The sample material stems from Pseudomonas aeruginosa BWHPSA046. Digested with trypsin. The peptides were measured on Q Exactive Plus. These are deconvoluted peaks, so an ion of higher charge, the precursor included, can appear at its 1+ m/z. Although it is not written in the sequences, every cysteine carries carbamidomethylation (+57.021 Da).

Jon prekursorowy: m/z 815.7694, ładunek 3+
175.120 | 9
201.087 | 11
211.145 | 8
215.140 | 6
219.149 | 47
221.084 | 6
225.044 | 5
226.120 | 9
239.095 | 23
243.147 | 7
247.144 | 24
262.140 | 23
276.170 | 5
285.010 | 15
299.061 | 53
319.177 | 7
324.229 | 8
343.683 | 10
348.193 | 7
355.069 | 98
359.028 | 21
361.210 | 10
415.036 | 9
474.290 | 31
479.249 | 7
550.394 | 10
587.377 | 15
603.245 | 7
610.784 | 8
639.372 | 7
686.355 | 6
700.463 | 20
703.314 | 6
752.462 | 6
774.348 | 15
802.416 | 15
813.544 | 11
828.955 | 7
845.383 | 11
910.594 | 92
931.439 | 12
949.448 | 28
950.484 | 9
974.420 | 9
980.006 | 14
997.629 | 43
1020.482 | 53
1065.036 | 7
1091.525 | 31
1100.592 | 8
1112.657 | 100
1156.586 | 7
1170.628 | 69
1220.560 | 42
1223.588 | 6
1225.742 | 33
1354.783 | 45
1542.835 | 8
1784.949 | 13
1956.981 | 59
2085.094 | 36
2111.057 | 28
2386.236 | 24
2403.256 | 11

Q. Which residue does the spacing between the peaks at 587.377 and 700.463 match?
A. The spacing of 113.086 matches leucine or isoleucine (L/I), whose residue mass is 113.084.

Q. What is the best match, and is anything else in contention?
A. FVNKPDTM(ox)AAELDSPLLLLVDK - high

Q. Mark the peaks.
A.
ion	m/z
y2	262.14
y3	361.21
y4	474.29
y5	587.38
y6	700.46
y7	813.54
y8	910.59
y9	997.63
y10	1112.66
y11	1225.74
y12	1354.78
b2	247.14
b7	802.42
b8	949.45
b9	1020.48
b10	1091.53
b11	1220.56
b11++	610.78
b19	2085.09
b8-H2O	931.44
a2	219.15
internal AE	201.09
internal PL	211.15
internal NK	243.15
internal PLL	324.23
internal PLLLL	550.39
internal PDTM(ox)AA	603.25

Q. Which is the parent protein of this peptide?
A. Chaperonin GroEL (groEL, P30718), residues 204 to 225.

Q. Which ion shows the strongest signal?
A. You are looking at y10 at m/z 1112.657, which corresponds to the last 10 residues (DSPLLLLVDK), charge 1+.

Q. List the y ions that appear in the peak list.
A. y2, y3, y4, y5, y6, y7, y8, y9, y10, y11 and y12.

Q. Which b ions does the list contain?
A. b2, b7, b8, b9, b10, b11 and b19.